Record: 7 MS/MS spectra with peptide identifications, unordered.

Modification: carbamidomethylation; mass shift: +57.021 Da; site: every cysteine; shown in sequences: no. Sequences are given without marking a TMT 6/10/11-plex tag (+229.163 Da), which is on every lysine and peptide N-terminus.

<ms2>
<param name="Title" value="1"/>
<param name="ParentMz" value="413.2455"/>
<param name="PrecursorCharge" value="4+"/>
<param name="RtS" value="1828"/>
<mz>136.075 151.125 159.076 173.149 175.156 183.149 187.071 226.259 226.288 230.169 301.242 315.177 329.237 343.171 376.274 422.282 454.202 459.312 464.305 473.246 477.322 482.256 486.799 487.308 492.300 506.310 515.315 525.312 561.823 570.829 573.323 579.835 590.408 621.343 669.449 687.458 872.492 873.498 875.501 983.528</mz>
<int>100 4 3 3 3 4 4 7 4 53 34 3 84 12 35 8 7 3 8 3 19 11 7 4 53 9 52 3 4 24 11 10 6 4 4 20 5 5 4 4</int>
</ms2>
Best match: VYEGERPLTK [99%]
Theoretical neutral mass: 1648.9554 Da
Precursor mass error: -1.5 ppm
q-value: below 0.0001
Source protein: Endoplasmic reticulum chaperone BiP (HSPA5, P11021)
Stretches of unproven order: none
Fragment ions:
immonium Y 136.075
int(EG-CO) 159.076
int(EG) 187.071
cleaved tag 230.169
a1 301.242
b1 329.237
int(GER) 343.171
y1 376.274
y5^2 422.282
y2-H2O 459.312
a2 464.305
y2 477.322
b6^2 482.256
y6^2 486.799
b2 492.300
y7-H2O^2 506.310
y7^2 515.315
y8-H2O^2 570.829
y8^2 579.835
y3 590.408
b3 621.343
y4-H2O 669.449
y4 687.458

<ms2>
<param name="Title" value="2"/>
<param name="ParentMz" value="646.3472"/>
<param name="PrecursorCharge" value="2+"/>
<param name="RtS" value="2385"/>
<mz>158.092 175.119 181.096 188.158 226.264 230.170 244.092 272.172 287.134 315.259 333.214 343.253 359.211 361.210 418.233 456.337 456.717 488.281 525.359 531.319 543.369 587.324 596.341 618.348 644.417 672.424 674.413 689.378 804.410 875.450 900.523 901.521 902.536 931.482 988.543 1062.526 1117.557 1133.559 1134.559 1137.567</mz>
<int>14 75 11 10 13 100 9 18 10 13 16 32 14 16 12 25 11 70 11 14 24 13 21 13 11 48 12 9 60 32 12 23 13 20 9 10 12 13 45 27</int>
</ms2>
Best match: MGLSADALER [99%]
Theoretical neutral mass: 1290.6805 Da
Precursor mass error: -0.5 ppm
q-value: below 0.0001
Source protein: Protein mono-ADP-ribosyltransferase PARP12 (PARP12, Q9H0J9)
Stretches of unproven order: none
Fragment ions:
y1-NH3 158.092
y1 175.119
cleaved tag 230.170
y2-NH3 287.134
a1 333.214
b1 361.210
b2 418.233
y4 488.281
b3 531.319
b4 618.348
b5 689.378
b6 804.410
b7 875.450
y9 931.482
b8 988.543
b9 1117.557

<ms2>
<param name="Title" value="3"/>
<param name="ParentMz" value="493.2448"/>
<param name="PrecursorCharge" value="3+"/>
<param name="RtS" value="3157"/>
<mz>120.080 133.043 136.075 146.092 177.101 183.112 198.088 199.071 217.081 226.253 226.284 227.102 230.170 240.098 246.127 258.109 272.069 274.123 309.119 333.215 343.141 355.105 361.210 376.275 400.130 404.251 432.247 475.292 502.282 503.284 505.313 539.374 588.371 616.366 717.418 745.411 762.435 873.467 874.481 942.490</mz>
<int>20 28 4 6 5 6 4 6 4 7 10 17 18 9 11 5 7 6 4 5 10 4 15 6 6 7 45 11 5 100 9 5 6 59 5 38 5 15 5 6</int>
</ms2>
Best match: MAALEQCLSEP [99%]
Theoretical neutral mass: 1476.7155 Da
Precursor mass error: -2.0 ppm
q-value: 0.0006
Source protein: Neurochondrin (NCDN, Q9UBB6)
Stretches of unproven order: C7-P11
Fragment ions:
immonium C(cam) 133.043
int(SE-H2O) 199.071
int(SE) 217.081
y2-H2O 227.102
cleaved tag 230.170
int(EQ-H2O) 240.098
int(CL-CO) 246.127
int(EQ) 258.109
int(CL) 274.123
a1 333.215
b1 361.210
a2 404.251
b2 432.247
a3 475.292
b3 503.284
a4 588.371
b4 616.366
a5 717.418
b5 745.411
b6 873.467

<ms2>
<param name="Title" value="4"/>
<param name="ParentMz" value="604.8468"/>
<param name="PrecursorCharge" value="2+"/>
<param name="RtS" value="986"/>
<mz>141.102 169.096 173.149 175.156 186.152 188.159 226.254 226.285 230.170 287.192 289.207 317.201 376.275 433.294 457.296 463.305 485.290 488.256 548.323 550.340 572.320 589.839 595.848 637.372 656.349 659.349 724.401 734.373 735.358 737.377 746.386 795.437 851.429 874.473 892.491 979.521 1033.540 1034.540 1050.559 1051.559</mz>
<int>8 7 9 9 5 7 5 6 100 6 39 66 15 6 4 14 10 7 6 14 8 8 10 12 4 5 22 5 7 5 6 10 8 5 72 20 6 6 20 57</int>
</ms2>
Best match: SPASSSSK [99%]
Theoretical neutral mass: 1207.6814 Da
Precursor mass error: -2.0 ppm
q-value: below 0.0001
Stretches of unproven order: none
Fragment ions:
int(PA-CO) 141.102
int(PA) 169.096
cleaved tag 230.170
a1 289.207
b1 317.201
y1 376.275
a3 457.296
y2 463.305
b3 485.290
y3 550.340
b4 572.320
y4 637.372
b5 659.349
y5 724.401
b6 746.386
y6 795.437
y7-H2O 874.473
y7 892.491

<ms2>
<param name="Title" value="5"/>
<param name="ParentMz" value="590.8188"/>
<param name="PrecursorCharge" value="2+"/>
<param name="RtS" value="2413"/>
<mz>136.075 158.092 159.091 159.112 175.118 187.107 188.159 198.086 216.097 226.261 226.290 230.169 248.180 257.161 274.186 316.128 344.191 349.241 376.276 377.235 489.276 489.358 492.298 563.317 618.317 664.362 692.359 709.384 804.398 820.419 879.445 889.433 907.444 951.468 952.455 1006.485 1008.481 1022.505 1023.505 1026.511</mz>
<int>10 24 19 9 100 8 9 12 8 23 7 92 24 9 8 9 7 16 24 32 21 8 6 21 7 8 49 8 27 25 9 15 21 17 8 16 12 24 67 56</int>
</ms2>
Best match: FWEQSVR [99%]
Theoretical neutral mass: 1179.6239 Da
Precursor mass error: -0.8 ppm
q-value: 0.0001
Source protein: Lysosomal acid glucosylceramidase (GBA1, P04062)
Stretches of unproven order: none
Fragment ions:
y1-NH3 158.092
immonium W 159.091
int(SV-CO) 159.112
y1 175.118
int(SV) 187.107
int(QS-H2O) 198.086
int(QS) 216.097
cleaved tag 230.169
y2-NH3 257.161
y2 274.186
int(WE) 316.128
y3-NH3 344.191
a1 349.241
b1 377.235
y4 489.276
b2 563.317
y5 618.317
a3 664.362
b3 692.359
y6 804.398
b4 820.419
b5-H2O 889.433
b5 907.444

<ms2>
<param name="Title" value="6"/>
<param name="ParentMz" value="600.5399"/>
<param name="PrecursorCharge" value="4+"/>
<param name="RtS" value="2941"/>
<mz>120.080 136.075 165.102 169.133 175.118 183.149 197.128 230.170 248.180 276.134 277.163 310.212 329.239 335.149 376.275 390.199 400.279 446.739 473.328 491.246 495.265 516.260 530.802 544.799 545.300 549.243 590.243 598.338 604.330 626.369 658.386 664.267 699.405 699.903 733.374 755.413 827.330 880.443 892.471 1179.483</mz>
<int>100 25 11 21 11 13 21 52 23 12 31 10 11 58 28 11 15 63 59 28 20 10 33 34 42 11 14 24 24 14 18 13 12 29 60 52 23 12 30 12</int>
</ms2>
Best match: CTLEFQVITGGHYDVDCR [99%]
Theoretical neutral mass: 2398.1249 Da
Precursor mass error: +2.3 ppm
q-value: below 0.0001
Stretches of unproven order: Q6-I8, T9-H12, V15-D16
Fragment ions:
immonium F 120.080
immonium Y 136.075
y1 175.118
cleaved tag 230.170
y2 335.149
b1 390.199
b2 491.246
y4 549.243
y10^2 590.243
b3 604.330
y5 664.267
b4 733.374
y6 827.330
b5 880.443
y10 1179.483

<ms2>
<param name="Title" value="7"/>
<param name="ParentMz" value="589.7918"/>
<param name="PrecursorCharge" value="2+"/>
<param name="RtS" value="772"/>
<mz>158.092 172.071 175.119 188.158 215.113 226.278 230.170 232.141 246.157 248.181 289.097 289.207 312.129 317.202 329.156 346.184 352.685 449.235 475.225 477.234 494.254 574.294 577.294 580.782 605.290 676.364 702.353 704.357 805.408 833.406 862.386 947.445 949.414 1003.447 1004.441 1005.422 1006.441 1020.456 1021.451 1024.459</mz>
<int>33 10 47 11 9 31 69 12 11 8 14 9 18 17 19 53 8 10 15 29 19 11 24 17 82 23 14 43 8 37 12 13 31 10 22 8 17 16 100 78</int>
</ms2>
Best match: SCQVENGR [99%]
Theoretical neutral mass: 1177.5713 Da
Precursor mass error: -1.9 ppm
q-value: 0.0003
Stretches of unproven order: none
Fragment ions:
y1-NH3 158.092
int(NG) 172.071
y1 175.119
y2-NH3 215.113
cleaved tag 230.170
y2 232.141
int(CQ) 289.097
a1 289.207
b1 317.202
y3-NH3 329.156
y3 346.184
a2 449.235
y4 475.225
b2 477.234
y5 574.294
a3 577.294
precursor-H2O^2 580.782
b3 605.290
a4 676.364
y6 702.353
b4 704.357
a5 805.408
b5 833.406
y7 862.386
b6 947.445

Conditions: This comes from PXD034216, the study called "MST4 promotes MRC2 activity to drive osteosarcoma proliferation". The sample is from Homo sapiens. Sample details: strain: SaOS-2; material: osteosarcoma cells; tmt mix: MST4 overexpression and empty vector control, three replicates each. Protein cleavage by trypsin. The fragmentation method was HCD, and the measurements were made on Orbitrap Fusion.